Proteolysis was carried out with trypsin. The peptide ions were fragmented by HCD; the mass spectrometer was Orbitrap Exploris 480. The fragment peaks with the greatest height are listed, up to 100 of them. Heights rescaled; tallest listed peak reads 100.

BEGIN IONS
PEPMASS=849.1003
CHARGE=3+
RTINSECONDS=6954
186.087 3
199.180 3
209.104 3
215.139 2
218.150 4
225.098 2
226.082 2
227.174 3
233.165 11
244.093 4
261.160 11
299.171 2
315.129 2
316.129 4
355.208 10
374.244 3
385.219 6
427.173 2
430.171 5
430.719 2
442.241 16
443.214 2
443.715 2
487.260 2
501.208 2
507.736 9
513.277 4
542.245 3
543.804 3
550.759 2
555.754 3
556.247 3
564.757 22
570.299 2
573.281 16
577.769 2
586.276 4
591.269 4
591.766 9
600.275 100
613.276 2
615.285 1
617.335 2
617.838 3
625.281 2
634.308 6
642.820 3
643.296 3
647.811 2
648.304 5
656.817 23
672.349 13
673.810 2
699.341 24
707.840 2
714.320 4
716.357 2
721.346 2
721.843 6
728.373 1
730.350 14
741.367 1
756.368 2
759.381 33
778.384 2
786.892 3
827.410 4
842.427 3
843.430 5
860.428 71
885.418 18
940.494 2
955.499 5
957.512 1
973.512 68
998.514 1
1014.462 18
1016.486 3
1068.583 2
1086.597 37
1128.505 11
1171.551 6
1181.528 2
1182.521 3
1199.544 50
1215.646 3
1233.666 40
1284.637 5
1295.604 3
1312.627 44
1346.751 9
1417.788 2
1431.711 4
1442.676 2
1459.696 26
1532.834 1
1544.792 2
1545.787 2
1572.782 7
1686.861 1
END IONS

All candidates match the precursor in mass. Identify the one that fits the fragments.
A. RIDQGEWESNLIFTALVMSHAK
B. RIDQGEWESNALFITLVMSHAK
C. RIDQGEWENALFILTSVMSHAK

Candidate C.

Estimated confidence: 0.99
Matched peaks: 218.150 y(2), 355.208 y(3), 442.241 y(4), 573.281 y(5), 672.349 y(6), 759.381 y(7), 860.428 y(8), 430.719 y(8)(2+), 973.512 y(9), 487.260 y(9)(2+), 1086.597 y(10), 543.804 y(10)(2+), 1233.666 y(11), 617.335 y(11)(2+), 1346.751 y(12), 1417.788 y(13), 385.219 b(3), 513.277 b(4), 570.299 b(5), 699.341 b(6), 885.418 b(7), 443.214 b(7)(2+), 1014.462 b(8), 507.736 b(8)(2+), 1128.505 b(9), 564.757 b(9)(2+), 1199.544 b(10), 600.275 b(10)(2+), 1312.627 b(11), 656.817 b(11)(2+), 1459.696 b(12), 730.350 b(12)(2+), 1572.782 b(13), 786.892 b(13)(2+), 843.430 b(14)(2+), 741.367 y(7)-18, 955.499 y(9)-18, 1068.583 y(10)-18, 1215.646 y(11)-18, 555.754 b(9)-18(2+), 1181.528 b(10)-18, 1182.521 b(10)-17, 591.269 b(10)-18(2+), 591.766 b(10)-17(2+), 1295.604 b(11)-17, 647.811 b(11)-18(2+), 648.304 b(11)-17(2+), 1442.676 b(12)-17, 721.346 b(12)-18(2+), 721.843 b(12)-17(2+), 778.384 b(13)-17(2+), 1171.551 a(10), 1284.637 a(11), 1544.792 a(13), 186.087 int QG, 199.180 int IL-28, 209.104 int HA, 215.139 int LT, 225.098 int SH, 227.174 int IL, 233.165 int LF-28, 244.093 int DQ, 261.160 int LF, 299.171 int NAL, 315.129 int QGE, 316.129 int EW, 374.244 int LFI, 427.173 int MSHA, 430.171 int WEN, 501.208 int QGEW, 443.715 b(7)(2+) isotope, 617.838 y(11)(2+) isotope, 1545.787 a(13) isotope